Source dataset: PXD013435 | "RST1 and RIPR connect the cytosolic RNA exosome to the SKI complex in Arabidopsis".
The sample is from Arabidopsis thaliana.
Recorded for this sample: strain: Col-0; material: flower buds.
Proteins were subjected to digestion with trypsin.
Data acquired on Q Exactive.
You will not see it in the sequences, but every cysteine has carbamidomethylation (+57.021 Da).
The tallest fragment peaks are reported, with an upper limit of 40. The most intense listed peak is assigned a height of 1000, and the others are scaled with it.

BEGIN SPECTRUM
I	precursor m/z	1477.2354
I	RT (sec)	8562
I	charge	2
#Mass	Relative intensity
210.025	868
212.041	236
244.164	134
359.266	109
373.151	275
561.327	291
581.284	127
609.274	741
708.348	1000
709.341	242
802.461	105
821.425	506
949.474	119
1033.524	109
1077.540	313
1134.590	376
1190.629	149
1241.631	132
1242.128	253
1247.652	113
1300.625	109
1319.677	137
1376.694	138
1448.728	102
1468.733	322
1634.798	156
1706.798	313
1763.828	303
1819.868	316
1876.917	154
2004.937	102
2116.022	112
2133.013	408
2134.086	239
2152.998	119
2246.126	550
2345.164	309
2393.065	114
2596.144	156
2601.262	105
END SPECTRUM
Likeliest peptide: DAWVHVIQQLEEEEITCALQSDLVK, probability 99%
Chemical formula: C129H205N33O44S; Bond coverage: 17 of 24; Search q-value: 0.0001; Observed mass: 2952.456 Da; Residues whose order the peaks leave open: D1-W3, C17-A18, L19-Q20, S21-D22, L23-K25
Fragment annotation: [(708.35, "b6"), (609.27, "b5"), (2246.13, "y19"), (821.43, "b7"), (2133.01, "y18"), (1134.59, "y10"), (1468.73, "prec-NH3^2"), (1819.87, "b15"), (1077.54, "b9"), (1706.80, "b14"), (2345.16, "y20"), (1763.83, "y15"), (561.33, "y5"), (373.15, "b3"), (1242.13, "y21^2+i"), (1634.80, "y14"), (1876.92, "y16"), (1190.63, "b10"), (1376.69, "y12"), (1319.68, "b11"), (1241.63, "y21^2"), (581.28, "a5"), (949.47, "b8"), (1247.65, "y11"), (2116.02, "y18-NH3"), (1033.52, "y9"), (359.27, "y3"), (802.46, "y7"), (1448.73, "b12")]